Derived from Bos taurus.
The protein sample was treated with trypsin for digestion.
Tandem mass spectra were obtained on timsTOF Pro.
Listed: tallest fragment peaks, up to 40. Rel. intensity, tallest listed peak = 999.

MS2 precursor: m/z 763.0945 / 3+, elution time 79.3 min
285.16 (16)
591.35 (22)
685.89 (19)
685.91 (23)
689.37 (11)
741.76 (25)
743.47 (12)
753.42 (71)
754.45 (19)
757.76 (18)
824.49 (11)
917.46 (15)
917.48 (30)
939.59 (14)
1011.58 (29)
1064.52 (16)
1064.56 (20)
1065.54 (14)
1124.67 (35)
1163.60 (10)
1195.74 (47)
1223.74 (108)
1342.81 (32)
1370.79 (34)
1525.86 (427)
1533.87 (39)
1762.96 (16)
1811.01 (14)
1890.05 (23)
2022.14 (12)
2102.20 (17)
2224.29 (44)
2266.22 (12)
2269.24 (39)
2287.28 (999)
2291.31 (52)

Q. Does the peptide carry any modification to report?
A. Yes. The peptide carries the following: oxidation on M17.

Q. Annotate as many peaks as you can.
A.
b3	285.16
y5	591.35
b12++	685.91
parent-CH4SO+++	741.76
b7	754.45
y7	917.48
b9	1011.58
y8	1064.56
b10	1124.67
y9	1163.60
a11	1195.74
b11	1223.74
a12	1342.81
b12	1370.79
b13	1533.87
y15	1890.05
y17	2102.20
parent	2287.28

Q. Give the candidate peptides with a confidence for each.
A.
* GQVLKDLKELVFYYLIM[+15.9949]AK (0.99)

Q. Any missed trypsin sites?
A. The sequence shows 2: after K5 and K8.

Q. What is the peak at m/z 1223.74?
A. The peak at m/z 1223.74 is b11: the first 11 residues (GQVLKDLKELV), charge 1+.